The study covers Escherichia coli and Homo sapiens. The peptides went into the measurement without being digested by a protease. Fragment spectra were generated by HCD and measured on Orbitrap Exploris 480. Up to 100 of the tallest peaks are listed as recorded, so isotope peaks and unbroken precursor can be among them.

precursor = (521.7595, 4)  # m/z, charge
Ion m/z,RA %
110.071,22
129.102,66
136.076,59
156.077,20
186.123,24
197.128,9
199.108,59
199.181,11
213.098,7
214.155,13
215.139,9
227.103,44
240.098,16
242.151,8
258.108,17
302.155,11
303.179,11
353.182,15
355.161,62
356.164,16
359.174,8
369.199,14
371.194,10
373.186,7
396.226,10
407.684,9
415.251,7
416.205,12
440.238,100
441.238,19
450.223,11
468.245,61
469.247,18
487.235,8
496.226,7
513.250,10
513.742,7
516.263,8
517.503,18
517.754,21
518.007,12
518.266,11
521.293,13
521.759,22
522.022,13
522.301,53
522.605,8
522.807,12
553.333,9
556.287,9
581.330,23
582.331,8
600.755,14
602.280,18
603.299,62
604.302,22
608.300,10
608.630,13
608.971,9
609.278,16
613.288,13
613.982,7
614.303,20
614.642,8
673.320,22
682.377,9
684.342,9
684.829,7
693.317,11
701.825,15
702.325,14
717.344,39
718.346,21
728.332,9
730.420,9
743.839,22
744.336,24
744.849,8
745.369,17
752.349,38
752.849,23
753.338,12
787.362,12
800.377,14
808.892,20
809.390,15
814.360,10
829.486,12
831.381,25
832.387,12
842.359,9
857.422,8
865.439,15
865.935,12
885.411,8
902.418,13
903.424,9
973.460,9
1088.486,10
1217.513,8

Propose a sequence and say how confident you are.
PEQLITGKEDAANNYARGH, confident

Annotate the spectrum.
156.077 y1+
213.098 y2+
369.199 y3+
440.238 y4+
603.299 y5+
302.155 y5++
717.344 y6+
359.174 y6++
831.381 y7+
902.418 y8+
973.460 y9+
487.235 y9++
1088.486 y10+
1217.513 y11+
609.278 y11++
673.320 y12++
701.825 y13++
752.349 y14++
808.892 y15++
865.439 y16++
227.103 b2+
355.161 b3+
468.245 b4+
581.330 b5+
682.377 b6+
556.287 b10++
684.342 b13++
814.360 y7-NH3+
407.684 y7-NH3++
600.755 y11-NH3++
693.317 y13-NH3++
743.839 y14-NH3++
800.377 y15-NH3++
199.108 a2+
553.333 a5+
517.503 p-NH3++++
521.759 p++++
186.123 internal-GK
197.128 internal-IT-H2O
214.155 internal-QL-CO
215.139 internal-IT
240.098 internal-EQ-H2O
242.151 internal-QL
258.108 internal-EQ
353.182 internal-EQL-H2O
371.194 internal-EQL
110.071 Imm-H
136.076 Imm-Y
356.164 b3+ 13C
441.238 y4+ 13C
469.247 b4+ 13C
517.754 p-NH3++++ 13C
518.007 p-NH3++++ 13C2
582.331 b5+ 13C
604.302 y5+ 13C
702.325 y13++ 13C
718.346 y6+ 13C
744.336 y14-NH3++ 13C
752.849 y14++ 13C
809.390 y15++ 13C
832.387 y7+ 13C
865.935 y16++ 13C
903.424 y8+ 13C

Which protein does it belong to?
Tubulin alpha-1A chain (TUBA1A, Q71U36, Homo sapiens), residues 89 to 107; the same sequence is also encoded elsewhere (other genes: 5).

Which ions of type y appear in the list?
y1, y2, y3, y4, y5, y6, y7, y8, y9, y10, y11, y12, y13, y14, y15 and y16.

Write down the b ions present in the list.
b2, b3, b4, b5, b6, b10 and b13.

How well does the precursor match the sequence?
The computed m/z is 521.7593; the error is therefore +0.3 ppm.